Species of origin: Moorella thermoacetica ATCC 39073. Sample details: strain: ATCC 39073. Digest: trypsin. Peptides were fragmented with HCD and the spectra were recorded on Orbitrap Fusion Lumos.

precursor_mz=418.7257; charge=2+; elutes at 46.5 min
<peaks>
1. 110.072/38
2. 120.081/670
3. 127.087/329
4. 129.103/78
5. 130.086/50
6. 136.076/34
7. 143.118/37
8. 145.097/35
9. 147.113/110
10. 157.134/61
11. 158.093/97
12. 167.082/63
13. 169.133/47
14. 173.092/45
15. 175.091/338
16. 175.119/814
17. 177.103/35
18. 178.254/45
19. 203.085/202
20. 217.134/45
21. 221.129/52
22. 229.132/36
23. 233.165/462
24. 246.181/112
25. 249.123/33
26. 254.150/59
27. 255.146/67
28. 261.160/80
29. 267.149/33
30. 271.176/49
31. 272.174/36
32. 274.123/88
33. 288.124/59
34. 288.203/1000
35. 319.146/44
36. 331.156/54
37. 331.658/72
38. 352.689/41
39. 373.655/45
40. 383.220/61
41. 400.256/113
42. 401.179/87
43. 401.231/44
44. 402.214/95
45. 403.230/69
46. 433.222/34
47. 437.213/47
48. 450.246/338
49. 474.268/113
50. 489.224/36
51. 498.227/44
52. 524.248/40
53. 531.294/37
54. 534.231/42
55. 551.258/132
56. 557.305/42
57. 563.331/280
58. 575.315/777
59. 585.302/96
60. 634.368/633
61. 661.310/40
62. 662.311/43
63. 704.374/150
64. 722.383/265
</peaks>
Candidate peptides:
1) AMALGFAR	confident
Modifications: none
Formula: C37H61N11O9S
Monoisotopic mass: 835.4374 Da
Intensity explained: 38%
Bond coverage: 4 of 7
Protein: Short-chain dehydrogenase/reductase SDR (Moth_0426, Q2RLD2)
Position in protein: 21-28
Organism: Moorella thermoacetica
Order not fixed by the main ion series: A1-M2, G5-A7
Fragment ions:
m/z 175.119: y(1)
m/z 450.246: y(4)
m/z 563.331: y(5)
m/z 634.368: y(6)
m/z 203.085: b(2)
m/z 274.123: b(3)
m/z 158.093: y(1)-NH3
m/z 229.132: y(2)-NH3
m/z 433.222: y(4)-NH3
m/z 175.091: a(2)
m/z 120.081: immonium F
Probably mixed in: LFTADLR, charge 2, m/z 418.24; its peaks: b(2) 261.160, y(2) 288.203, y(3) 403.230, y(4) 474.268, y(5) 575.315, y(6) 722.383